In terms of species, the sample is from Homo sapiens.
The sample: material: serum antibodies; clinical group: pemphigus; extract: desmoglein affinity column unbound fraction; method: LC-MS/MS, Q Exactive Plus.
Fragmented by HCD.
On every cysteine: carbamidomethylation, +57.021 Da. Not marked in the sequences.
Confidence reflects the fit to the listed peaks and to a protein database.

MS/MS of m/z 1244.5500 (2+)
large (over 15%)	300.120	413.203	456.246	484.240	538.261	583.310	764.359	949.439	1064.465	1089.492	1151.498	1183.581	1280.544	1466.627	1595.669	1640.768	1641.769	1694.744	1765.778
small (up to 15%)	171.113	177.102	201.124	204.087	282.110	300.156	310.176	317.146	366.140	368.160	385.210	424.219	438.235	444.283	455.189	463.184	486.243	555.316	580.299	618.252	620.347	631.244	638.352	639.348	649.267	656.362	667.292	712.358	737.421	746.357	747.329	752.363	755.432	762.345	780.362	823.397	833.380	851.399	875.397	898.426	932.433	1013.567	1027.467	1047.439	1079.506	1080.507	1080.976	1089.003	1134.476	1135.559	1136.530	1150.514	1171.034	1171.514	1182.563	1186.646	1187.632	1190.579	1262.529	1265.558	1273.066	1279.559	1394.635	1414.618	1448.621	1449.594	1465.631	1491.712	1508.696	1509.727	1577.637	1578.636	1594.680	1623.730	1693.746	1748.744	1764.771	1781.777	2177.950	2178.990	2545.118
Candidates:
* FYPSDIAVEWESN[Deamidated]GQPENNYK, confident
PTMs: deamidation on N13
Calculated mass: 2487.0866 Da
Measured neutral mass: 2487.085 Da
Stretches of unproven order: P3-I6, G14-Q15, Y20-K21
Annotated peaks: 310.176 is y2, 424.219 is y3, 538.261 is y4, 667.292 is y5, 764.359 is y6, 949.439 is y8, 1064.465 is y9, 1151.498 is y10, 1280.544 is y11, 1466.627 is y12, 1595.669 is y13, 1694.744 is y14, 1765.778 is y15, 2177.950 is y19, 1089.492 is y19++, 1171.034 is y20++, 746.357 is y6-H2O, 747.329 is y6-NH3, 875.397 is y7-NH3, 1047.439 is y9-NH3, 1134.476 is y10-NH3, 1262.529 is y11-H2O, 1448.621 is y12-H2O, 1449.594 is y12-NH3, 1577.637 is y13-H2O, 1578.636 is y13-NH3, 1748.744 is y15-NH3, 1080.976 is y19-NH3++, 171.113 is internal AV, 282.110 is internal PSD-H2O, 300.120 is internal PSD, 300.156 is internal DIA, 413.203 is internal PSDI, 455.189 is internal PENN, 463.184 is internal YPSD, 484.240 is internal PSDIA, 583.310 is internal PSDIAV, 618.252 is internal PENNY